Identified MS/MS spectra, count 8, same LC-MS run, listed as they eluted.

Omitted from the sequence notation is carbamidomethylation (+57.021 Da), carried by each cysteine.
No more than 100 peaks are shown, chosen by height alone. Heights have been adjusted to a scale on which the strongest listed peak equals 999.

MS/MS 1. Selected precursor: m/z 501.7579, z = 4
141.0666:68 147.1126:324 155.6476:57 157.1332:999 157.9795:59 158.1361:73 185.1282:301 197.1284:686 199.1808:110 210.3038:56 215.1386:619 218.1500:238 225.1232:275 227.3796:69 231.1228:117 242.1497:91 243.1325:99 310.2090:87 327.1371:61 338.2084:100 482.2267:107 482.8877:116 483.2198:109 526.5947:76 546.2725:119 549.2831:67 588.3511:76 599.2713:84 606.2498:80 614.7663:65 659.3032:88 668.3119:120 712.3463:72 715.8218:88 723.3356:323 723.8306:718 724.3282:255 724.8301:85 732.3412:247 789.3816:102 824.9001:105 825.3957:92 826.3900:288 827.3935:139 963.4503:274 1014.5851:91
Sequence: ELIALQEDKHNYETTAK as its M+1 isotope
Probability correct: 90%
Mods: none; Matched intensity: 71%; Source protein: Sarcolemmal membrane-associated protein (SLMAP, Q14BN4)
Peaks accounted for:
- y1, 147.1126
- y2, 218.1500
- y5, 549.2831
- y6, 712.3463
- y7, 826.3900
- y8, 963.4503
- y8++, 482.2267
- y9++, 546.2725
- y11++, 668.3119
- y12++, 732.3412
- b2, 243.1325
- y11-H2O++, 659.3032
- y12-H2O++, 723.3356
- y12-NH3++, 723.8306
- b2-H2O, 225.1232
- b3-H2O, 338.2084
- a2, 215.1386
- IA-CO internal, 157.1332
- IA internal, 185.1282
- LQ internal, 242.1497
- IA-CO internal isotope, 158.1361
- y12-NH3++ isotope, 724.3282
- y12-NH3++ 2nd isotope, 724.8301
- y7 isotope, 827.3935

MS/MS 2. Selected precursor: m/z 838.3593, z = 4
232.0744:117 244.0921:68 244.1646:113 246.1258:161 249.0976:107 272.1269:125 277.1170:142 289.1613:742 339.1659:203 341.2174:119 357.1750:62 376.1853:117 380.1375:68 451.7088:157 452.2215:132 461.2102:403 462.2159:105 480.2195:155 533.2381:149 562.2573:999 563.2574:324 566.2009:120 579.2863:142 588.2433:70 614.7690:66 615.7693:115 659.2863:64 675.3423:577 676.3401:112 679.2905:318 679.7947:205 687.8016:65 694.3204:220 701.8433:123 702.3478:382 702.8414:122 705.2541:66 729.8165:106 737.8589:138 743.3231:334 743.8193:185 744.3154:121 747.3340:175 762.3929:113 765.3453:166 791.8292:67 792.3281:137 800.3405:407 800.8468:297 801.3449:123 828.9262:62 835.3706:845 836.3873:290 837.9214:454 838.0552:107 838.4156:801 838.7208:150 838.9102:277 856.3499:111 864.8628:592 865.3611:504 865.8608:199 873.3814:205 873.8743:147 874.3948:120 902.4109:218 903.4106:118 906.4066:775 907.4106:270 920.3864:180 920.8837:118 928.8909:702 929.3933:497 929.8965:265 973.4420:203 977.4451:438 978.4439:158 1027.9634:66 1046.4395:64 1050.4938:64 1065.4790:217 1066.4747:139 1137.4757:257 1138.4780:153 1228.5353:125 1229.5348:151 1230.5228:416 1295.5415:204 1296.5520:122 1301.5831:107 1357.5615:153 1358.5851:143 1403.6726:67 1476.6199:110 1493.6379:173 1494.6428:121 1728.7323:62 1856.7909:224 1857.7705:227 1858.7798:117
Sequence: AAEAHVDAHYYEQNEQPTGTCAACITGDNR as its M+1 isotope
Probability correct: 90%
Mods: only the fixed ones; Matched intensity: 70%; Source protein: Adenosine kinase (ADK, P55263)
Peaks accounted for:
- y2, 289.1613
- y4, 461.2102
- y5, 562.2573
- y6, 675.3423
- y7, 835.3706
- y8, 906.4066
- y9, 977.4451
- y10, 1137.4757
- y12, 1295.5415
- y14, 1493.6379
- y14++, 747.3340
- b3, 272.1269
- b5, 480.2195
- b6, 579.2863
- b7, 694.3204
- b8, 765.3453
- b9, 902.4109
- b9++, 451.7088
- b10, 1065.4790
- b10++, 533.2381
- b11, 1228.5353
- b11++, 614.7690
- b12, 1357.5615
- b12++, 679.2905
- b13++, 743.3231
- b14++, 800.3405
- b15, 1728.7323
- b15++, 864.8628
- b16, 1856.7909
- b16++, 928.8909
- y14-NH3, 1476.6199
- b14-NH3++, 791.8292
- b15-NH3++, 856.3499
- b16-NH3++, 920.3864
- a5, 452.2215
- CA internal, 232.0744
- NE internal, 244.0921
- PTGT internal, 357.1750
- PTGTCA internal, 588.2433
- y4 isotope, 462.2159
- y5 isotope, 563.2574
- y6 isotope, 676.3401
- b12++ isotope, 679.7947
- b13++ isotope, 743.8193
- b13++ 2nd isotope, 744.3154
- b14-NH3++ isotope, 792.3281
- b14++ isotope, 800.8468
- b14++ 2nd isotope, 801.3449
- b15++ isotope, 865.3611
- b15++ 2nd isotope, 865.8608
- b9 isotope, 903.4106
- y8 isotope, 907.4106
- b16-NH3++ isotope, 920.8837
- b16++ isotope, 929.3933
- b16++ 2nd isotope, 929.8965
- y9 isotope, 978.4439
- b10 isotope, 1066.4747
- y10 isotope, 1138.4780
- b11 isotope, 1229.5348
- y12 isotope, 1296.5520
- y14 isotope, 1494.6428

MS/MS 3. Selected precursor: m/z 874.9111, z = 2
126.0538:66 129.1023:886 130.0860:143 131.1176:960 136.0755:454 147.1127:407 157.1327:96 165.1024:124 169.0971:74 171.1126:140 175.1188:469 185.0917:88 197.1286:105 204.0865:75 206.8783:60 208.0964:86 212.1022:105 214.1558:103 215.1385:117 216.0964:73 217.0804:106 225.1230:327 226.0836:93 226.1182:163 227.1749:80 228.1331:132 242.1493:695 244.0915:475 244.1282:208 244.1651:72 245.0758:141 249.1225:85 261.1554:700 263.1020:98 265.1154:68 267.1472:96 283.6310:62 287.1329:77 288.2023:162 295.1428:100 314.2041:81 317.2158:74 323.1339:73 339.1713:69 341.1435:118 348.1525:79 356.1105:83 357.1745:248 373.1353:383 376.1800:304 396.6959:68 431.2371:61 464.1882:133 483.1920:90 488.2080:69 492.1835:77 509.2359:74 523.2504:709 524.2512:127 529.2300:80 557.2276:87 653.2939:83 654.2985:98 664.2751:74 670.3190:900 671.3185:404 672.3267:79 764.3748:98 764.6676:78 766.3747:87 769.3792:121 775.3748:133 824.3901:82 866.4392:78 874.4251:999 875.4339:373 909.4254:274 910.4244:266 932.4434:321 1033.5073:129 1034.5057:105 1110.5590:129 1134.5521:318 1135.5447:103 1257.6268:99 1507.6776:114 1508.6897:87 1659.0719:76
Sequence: IQDEQTTYVFFDNK as its M+1 isotope
Probability correct: 90%
Mods: none; Matched intensity: 55%; Source protein: Junctional adhesion molecule C (JAM3, Q9BX67)
Peaks accounted for:
- y1, 147.1127
- y2, 261.1554
- y3, 376.1800
- y4, 523.2504
- y5, 670.3190
- y6, 769.3792
- y7, 932.4434
- y8, 1033.5073
- y9, 1134.5521
- b2, 242.1493
- b3, 357.1745
- y1-H2O, 129.1023
- y1-NH3, 130.0860
- y2-NH3, 244.1282
- y5-NH3, 653.2939
- b2-NH3, 225.1230
- b3-H2O, 339.1713
- a2, 214.1558
- QD-CO internal, 216.0964
- DE-CO internal, 217.0804
- QD internal, 244.0915
- DE internal, 245.0758
- FD internal, 263.1020
- TY internal, 265.1154
- FF-CO internal, 267.1472
- FF internal, 295.1428
- QDE internal, 373.1353
- VFFD internal, 509.2359
- Y immonium, 136.0755
- y4 isotope, 524.2512
- y5-NH3 isotope, 654.2985
- y5 isotope, 671.3185
- y5 2nd isotope, 672.3267
- y8 isotope, 1034.5057

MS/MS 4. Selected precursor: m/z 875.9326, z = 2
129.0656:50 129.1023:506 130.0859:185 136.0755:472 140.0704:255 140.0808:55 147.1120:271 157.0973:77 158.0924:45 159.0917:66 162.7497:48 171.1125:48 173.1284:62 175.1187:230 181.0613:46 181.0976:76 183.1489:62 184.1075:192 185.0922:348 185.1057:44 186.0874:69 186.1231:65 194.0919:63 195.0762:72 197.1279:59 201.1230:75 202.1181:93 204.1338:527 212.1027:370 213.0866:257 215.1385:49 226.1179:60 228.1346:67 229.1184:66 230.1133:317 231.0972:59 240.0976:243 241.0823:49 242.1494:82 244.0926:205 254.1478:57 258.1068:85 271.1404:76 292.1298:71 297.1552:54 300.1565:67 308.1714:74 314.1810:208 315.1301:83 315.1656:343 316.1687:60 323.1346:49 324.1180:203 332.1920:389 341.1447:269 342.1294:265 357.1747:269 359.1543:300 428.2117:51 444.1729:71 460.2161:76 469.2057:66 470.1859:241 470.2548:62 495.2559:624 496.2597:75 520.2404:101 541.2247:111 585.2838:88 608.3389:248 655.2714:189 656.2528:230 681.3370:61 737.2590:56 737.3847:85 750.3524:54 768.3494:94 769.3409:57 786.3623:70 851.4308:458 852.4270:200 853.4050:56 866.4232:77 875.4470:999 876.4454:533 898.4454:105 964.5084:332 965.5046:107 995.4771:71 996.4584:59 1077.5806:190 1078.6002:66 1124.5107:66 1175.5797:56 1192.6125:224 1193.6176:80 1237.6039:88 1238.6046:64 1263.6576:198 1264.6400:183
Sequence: QTEQADLINELYQGK as its M+1 isotope
Probability correct: 90%
Mods: none; Matched intensity: 67%; Source protein: Ubiquitin carboxyl-terminal hydrolase 47 (USP47, Q96K76)
Peaks accounted for:
- y1, 147.1120
- y2, 204.1338
- y3, 332.1920
- y4, 495.2559
- y5, 608.3389
- y6, 737.3847
- y7, 851.4308
- y8, 964.5084
- y10, 1192.6125
- y11, 1263.6576
- b2, 230.1133
- b3, 359.1543
- b7, 786.3623
- y1-H2O, 129.1023
- y1-NH3, 130.0859
- y2-H2O, 186.1231
- y3-H2O, 314.1810
- y3-NH3, 315.1656
- b2-H2O, 212.1027
- b2-NH3, 213.0866
- b3-H2O, 341.1447
- b3-NH3, 342.1294
- b4-H2O, 469.2057
- b4-NH3, 470.1859
- b5-NH3, 541.2247
- b6-H2O, 655.2714
- b6-NH3, 656.2528
- b7-H2O, 768.3494
- b7-NH3, 769.3409
- b9-H2O, 995.4771
- b9-NH3, 996.4584
- b10-H2O, 1124.5107
- b11-H2O, 1237.6039
- a2, 202.1181
- parent-H2O++, 866.4232
- QG-CO internal, 158.0924
- QG internal, 186.0874
- DL-CO internal, 201.1230
- IN internal, 228.1346
- DL internal, 229.1184
- TE internal, 231.0972
- EQ-H2O internal, 240.0976
- NE internal, 244.0926
- EQ internal, 258.1068
- YQ internal, 292.1298
- ADL internal, 300.1565
- QAD internal, 315.1301
- INE internal, 357.1747
- QADL internal, 428.2117
- EQAD internal, 444.1729
- NELY internal, 520.2404
- Y immonium, 136.0755
- y3-NH3 isotope, 316.1687
- y4 isotope, 496.2597
- y7 isotope, 852.4270
- y8 isotope, 965.5046
- y10 isotope, 1193.6176
- b11-H2O isotope, 1238.6046

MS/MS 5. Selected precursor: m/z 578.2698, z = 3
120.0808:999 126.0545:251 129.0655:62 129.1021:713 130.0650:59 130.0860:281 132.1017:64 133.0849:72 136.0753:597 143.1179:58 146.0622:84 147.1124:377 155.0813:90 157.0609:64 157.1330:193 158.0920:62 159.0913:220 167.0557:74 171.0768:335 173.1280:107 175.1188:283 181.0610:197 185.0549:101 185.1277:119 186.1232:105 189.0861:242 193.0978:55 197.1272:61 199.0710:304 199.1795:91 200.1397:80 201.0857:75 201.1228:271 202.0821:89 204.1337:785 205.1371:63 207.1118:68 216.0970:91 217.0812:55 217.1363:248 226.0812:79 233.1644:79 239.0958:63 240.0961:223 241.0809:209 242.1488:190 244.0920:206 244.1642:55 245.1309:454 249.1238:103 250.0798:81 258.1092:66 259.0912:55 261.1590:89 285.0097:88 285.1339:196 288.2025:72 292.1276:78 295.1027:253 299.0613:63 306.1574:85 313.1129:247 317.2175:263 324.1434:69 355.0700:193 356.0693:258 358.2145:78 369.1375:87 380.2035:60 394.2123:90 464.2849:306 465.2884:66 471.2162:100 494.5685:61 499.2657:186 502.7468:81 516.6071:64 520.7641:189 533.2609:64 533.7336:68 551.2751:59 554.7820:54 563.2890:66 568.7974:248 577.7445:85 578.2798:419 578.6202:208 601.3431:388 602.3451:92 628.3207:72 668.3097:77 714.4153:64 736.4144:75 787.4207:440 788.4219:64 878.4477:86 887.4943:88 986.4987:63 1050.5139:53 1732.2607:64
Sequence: ESNEEEQVWHFLGK as its M+1 isotope
Probability correct: 90%
Mods: none; Matched intensity: 39%; Source protein: Inorganic pyrophosphatase 2, mitochondrial (PPA2, Q9H2U2)
Peaks accounted for:
- y1, 147.1124
- y2, 204.1337
- y3, 317.2175
- y4, 464.2849
- y5, 601.3431
- y6, 787.4207
- y6++, 394.2123
- b2, 217.0812
- y1-H2O, 129.1021
- y1-NH3, 130.0860
- y2-H2O, 186.1232
- y8-NH3++, 499.2657
- y9-H2O++, 563.2890
- b2-H2O, 199.0710
- b3-H2O, 313.1129
- a2, 189.0861
- F immonium, 120.0808
- W immonium, 159.0913
- y2 isotope, 205.1371
- y4 isotope, 465.2884
- y5 isotope, 602.3451
- y6 isotope, 788.4219

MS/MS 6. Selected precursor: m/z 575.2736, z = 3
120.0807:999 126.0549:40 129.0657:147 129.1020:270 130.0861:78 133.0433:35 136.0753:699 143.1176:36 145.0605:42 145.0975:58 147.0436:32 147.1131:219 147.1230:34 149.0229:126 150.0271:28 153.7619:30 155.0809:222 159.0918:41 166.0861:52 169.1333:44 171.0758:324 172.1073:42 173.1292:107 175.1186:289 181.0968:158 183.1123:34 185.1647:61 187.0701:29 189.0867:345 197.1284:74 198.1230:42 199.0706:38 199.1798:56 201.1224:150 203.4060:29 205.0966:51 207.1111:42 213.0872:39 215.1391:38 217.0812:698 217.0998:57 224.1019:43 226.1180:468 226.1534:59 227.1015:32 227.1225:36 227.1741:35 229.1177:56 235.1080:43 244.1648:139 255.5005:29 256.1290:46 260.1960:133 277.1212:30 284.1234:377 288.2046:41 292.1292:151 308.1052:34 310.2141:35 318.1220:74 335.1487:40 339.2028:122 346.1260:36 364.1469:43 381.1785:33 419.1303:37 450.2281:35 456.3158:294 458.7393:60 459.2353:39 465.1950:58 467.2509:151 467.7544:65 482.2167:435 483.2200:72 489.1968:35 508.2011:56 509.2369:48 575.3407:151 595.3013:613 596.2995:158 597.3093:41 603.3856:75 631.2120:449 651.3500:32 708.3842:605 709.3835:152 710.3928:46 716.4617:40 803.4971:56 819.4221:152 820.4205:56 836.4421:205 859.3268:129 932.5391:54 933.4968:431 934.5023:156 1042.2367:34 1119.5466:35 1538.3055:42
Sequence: TDFGSPGEPQIIFCR
Probability correct: 99%
Mods: only the fixed ones; Error: -2.7 ppm; Matched intensity: 59%; Source protein: Receptor-type tyrosine-protein phosphatase C (PTPRC, P08575)
Peaks accounted for:
- y1, 175.1186
- y2, 335.1487
- y3, 482.2167
- y4, 595.3013
- y5, 708.3842
- y6, 836.4421
- y7, 933.4968
- y7++, 467.2509
- b2, 217.0812
- b3, 364.1469
- b5, 508.2011
- y2-NH3, 318.1220
- y3-NH3, 465.1950
- y6-NH3, 819.4221
- y7-NH3++, 458.7393
- b2-H2O, 199.0706
- a2, 189.0867
- GS internal, 145.0605
- PG internal, 155.0809
- GE internal, 187.0701
- PQ-CO internal, 198.1230
- II-CO internal, 199.1798
- FG internal, 205.0966
- PQ internal, 226.1180
- EP internal, 227.1015
- II internal, 227.1741
- PGE internal, 284.1234
- FGS internal, 292.1292
- FC internal, 308.1052
- PQI internal, 339.2028
- PGEP internal, 381.1785
- PGEPQ internal, 509.2369
- F immonium, 120.0807
- C(cam) immonium, 133.0433
- PQ internal isotope, 227.1225
- y7++ isotope, 467.7544
- y3 isotope, 483.2200
- y4 isotope, 596.2995
- y5 isotope, 709.3835
- y5 2nd isotope, 710.3928
- y6-NH3 isotope, 820.4205
- y7 isotope, 934.5023

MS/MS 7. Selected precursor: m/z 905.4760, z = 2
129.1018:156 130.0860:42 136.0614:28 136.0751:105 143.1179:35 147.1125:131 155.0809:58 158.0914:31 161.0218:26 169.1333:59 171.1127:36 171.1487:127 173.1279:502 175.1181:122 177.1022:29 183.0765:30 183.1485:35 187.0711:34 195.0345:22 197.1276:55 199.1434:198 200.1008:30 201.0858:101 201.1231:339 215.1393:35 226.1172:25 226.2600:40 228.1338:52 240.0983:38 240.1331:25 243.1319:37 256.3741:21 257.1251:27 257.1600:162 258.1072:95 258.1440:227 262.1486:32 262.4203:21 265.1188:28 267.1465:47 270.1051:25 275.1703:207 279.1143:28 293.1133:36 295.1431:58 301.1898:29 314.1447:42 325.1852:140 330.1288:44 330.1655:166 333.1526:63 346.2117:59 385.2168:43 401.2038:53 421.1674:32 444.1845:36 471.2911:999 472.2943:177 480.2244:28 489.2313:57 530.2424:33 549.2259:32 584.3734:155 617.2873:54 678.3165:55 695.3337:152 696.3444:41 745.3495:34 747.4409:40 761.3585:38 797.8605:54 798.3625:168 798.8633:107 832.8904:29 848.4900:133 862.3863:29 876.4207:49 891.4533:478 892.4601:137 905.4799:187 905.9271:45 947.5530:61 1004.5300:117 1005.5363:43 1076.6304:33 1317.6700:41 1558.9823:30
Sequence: SLEAEGFQVTYLPVQK as its M+1 isotope
Probability correct: 90%
Mods: none; Matched intensity: 57%; Source protein: Cysteine desulfurase (NFS1, Q9Y697)
Peaks accounted for:
- y1, 147.1125
- y2, 275.1703
- y4, 471.2911
- y5, 584.3734
- y6, 747.4409
- y7, 848.4900
- y8, 947.5530
- b2, 201.1231
- b3, 330.1655
- b4, 401.2038
- b5, 530.2424
- b8, 862.3863
- y1-H2O, 129.1018
- y1-NH3, 130.0860
- y2-H2O, 257.1600
- y2-NH3, 258.1440
- a2, 173.1279
- PV-CO internal, 169.1333
- EA-H2O internal, 183.0765
- EG internal, 187.0711
- PV internal, 197.1276
- EA internal, 201.0858
- LE-CO internal, 215.1393
- QV internal, 228.1338
- AEG-H2O internal, 240.0983
- LE internal, 243.1319
- AEG internal, 258.1072
- TY internal, 265.1188
- PVQ internal, 325.1852
- EAE internal, 330.1288
- GFQ internal, 333.1526
- Y immonium, 136.0751
- y4 isotope, 472.2943

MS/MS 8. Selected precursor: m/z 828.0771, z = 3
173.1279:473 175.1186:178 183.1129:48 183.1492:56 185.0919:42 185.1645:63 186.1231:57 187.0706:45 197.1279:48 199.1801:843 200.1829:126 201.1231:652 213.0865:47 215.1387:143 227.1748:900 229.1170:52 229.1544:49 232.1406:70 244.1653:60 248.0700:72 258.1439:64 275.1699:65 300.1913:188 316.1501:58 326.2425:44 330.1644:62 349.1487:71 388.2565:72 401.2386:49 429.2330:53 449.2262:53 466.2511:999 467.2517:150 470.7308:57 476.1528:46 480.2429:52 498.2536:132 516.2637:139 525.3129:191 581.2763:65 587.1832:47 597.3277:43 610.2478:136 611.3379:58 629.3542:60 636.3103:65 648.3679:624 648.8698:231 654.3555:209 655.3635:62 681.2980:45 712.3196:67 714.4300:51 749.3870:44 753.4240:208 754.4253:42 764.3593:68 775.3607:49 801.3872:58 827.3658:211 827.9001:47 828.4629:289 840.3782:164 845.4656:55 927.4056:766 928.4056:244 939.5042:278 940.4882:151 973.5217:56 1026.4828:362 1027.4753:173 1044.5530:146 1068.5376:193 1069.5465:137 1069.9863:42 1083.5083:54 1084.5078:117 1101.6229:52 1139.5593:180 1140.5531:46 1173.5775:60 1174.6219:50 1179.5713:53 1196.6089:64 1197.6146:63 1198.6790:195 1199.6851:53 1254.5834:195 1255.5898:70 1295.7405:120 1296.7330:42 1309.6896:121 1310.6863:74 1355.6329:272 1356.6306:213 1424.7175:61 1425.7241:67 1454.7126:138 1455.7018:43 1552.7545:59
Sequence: ILVSCNNQQDLQEWVEHLQK as its M+1 isotope
Probability correct: 90%
Mods: only the fixed ones; Matched intensity: 30%; Source protein: Rho guanine nucleotide exchange factor 7 (ARHGEF7, Q14155)
Peaks accounted for:
- y2, 275.1699
- y3, 388.2565
- y4, 525.3129
- y5, 654.3555
- y6, 753.4240
- y7, 939.5042
- y8, 1068.5376
- y9, 1196.6089
- y10, 1309.6896
- y11, 1424.7175
- y12, 1552.7545
- b2, 227.1748
- b3, 326.2425
- b7, 801.3872
- y2-NH3, 258.1439
- y9-NH3, 1179.5713
- y17-NH3++, 1069.9863
- a2, 199.1801
- LVS internal, 300.1913
- SCNN internal, 476.1528
- a2 isotope, 200.1829
- y5 isotope, 655.3635
- y6 isotope, 754.4253
- y8 isotope, 1069.5465
- y9 isotope, 1197.6146
- y10 isotope, 1310.6863
- y11 isotope, 1425.7241

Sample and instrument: Biological source: Homo sapiens. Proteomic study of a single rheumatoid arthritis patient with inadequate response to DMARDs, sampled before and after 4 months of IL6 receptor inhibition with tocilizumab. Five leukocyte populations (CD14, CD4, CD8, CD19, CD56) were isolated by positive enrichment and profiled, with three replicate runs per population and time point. Experimental condition: clinical group: rheumatoid arthritis; material: CD19+ B cells; treatment: tocilizumab; time: 4 months; method: LC-MS/MS Q Exactive. The protease used was trypsin. The method of fragmentation was HCD.